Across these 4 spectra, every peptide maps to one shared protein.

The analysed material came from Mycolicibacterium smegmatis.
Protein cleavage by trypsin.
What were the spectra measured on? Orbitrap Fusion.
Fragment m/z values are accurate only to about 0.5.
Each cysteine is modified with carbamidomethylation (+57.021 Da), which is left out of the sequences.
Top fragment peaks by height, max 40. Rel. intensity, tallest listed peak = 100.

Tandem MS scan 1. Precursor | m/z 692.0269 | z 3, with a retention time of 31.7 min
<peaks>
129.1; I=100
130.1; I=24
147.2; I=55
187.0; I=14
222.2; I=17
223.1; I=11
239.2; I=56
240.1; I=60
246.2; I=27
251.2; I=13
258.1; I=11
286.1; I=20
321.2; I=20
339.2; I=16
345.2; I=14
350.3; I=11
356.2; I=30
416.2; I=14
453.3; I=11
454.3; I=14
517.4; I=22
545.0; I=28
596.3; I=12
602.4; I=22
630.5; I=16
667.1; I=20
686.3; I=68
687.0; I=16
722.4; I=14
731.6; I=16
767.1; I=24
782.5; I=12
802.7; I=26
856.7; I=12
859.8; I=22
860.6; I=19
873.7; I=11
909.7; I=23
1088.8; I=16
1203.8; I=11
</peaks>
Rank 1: QKVDAAEEDGGTDKITAVVK
Estimated probability: 99%
Could also be: -
Annotation: {"129.1": "y1-H2O or b2²⁺", "686.3": "precursor-H2O³⁺", "240.1": "b2-NH3", "239.2": "b2-H2O", "147.2": "y1", "356.2": "b3", "545.0": "y11²⁺", "246.2": "y2", "802.7": "y16²⁺", "767.1": "y15²⁺", "909.7": "y18²⁺", "517.4": "y5", "859.8": "y17²⁺", "602.4": "y12²⁺", "667.1": "y13²⁺", "630.5": "y6", "1088.8": "y11", "731.6": "y14²⁺", "345.2": "y3", "416.2": "y4", "454.3": "b4-NH3", "856.7": "b17-H2O²⁺ or y8-NH3", "596.3": "b6-NH3", "453.3": "b4-H2O", "1203.8": "y12", "873.7": "y8"}

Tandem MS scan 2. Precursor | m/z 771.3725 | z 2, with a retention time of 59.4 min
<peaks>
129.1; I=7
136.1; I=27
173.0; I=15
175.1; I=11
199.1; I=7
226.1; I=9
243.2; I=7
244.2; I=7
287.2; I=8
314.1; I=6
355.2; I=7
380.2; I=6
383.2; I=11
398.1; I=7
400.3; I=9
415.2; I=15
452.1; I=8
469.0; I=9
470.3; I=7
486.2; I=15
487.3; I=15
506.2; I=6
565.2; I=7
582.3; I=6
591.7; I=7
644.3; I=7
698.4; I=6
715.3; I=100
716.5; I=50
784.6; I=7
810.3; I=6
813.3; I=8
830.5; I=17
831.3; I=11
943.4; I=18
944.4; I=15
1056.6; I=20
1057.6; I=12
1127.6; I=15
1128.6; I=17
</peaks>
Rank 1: DGNQALIDPMSPQR
Estimated probability: 99%
Could also be: -
Annotation: {"715.3": "y6", "716.5": "y6 13C", "1056.6": "y9", "943.4": "y8", "830.5": "y7", "486.2": "b5", "415.2": "b4", "487.3": "y4", "173.0": "b2", "1127.6": "y10", "1057.6": "y9 13C", "175.1": "y1", "383.2": "y3-NH3", "831.3": "y7 13C", "400.3": "y3", "287.2": "b3", "813.3": "y7-NH3", "398.1": "b4-NH3", "470.3": "y4-NH3", "810.3": "b8-NH3", "698.4": "y6-NH3", "582.3": "b6-NH3"}

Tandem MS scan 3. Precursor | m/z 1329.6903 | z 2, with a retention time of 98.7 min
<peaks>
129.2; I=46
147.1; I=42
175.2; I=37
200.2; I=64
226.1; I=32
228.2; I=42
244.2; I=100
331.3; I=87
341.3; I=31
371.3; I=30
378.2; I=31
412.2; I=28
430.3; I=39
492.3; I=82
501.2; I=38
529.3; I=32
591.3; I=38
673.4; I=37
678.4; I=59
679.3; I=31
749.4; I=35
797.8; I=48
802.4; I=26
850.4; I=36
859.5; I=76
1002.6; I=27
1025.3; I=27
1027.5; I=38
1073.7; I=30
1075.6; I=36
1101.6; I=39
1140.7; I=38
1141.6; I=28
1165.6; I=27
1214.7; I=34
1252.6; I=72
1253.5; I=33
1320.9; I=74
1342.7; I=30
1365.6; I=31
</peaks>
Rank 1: RLQIEFSQVIQQITDGEGGEVSPK
Estimated probability: 99%
Could also be: -
Annotation: {"244.2": "y2", "331.3": "y3", "859.5": "y9", "1320.9": "precursor-H2O²⁺", "129.2": "a1", "147.1": "y1", "1101.6": "b9", "430.3": "y4", "673.4": "y7", "1075.6": "y11", "1214.7": "b10", "226.1": "y2-H2O", "1342.7": "b11", "1073.7": "a9", "412.2": "y4-H2O", "1002.6": "b8", "802.4": "y8"}

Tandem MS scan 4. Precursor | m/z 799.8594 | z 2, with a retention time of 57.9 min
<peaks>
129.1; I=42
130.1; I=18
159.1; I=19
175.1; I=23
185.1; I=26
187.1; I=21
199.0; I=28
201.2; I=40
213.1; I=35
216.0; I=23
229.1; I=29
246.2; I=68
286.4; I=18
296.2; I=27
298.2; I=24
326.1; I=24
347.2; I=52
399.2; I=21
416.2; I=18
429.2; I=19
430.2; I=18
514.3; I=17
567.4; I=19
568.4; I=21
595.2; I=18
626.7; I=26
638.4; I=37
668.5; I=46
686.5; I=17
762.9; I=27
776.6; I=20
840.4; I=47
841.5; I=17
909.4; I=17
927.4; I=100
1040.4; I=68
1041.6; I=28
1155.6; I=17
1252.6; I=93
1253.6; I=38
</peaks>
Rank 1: MNTPDISSDAFSTGR
Estimated probability: 99%
Could also be: -
Annotation: {"927.4": "y9", "1252.6": "y12", "1040.4": "y10", "246.2": "b2", "347.2": "b3", "840.4": "y8", "668.5": "y13-H2O²⁺", "1253.6": "y12 13C", "638.4": "y6", "229.1": "b2-NH3", "1041.6": "y10 13C", "626.7": "y12²⁺", "175.1": "y1", "567.4": "y5", "416.2": "a4", "841.5": "y8 13C", "909.4": "y9-H2O", "1155.6": "y11"}

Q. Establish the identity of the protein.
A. 2-isopropylmalate synthase (leuA, I7GGA0).

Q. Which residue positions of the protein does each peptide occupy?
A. MNTPDISSDAFSTGR (1-15), DGNQALIDPMSPQR (79-92), RLQIEFSQVIQQITDGEGGEVSPK (450-473), QKVDAAEEDGGTDKITAVVK (495-514).

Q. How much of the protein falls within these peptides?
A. They cover 73 of 602 residues (12%).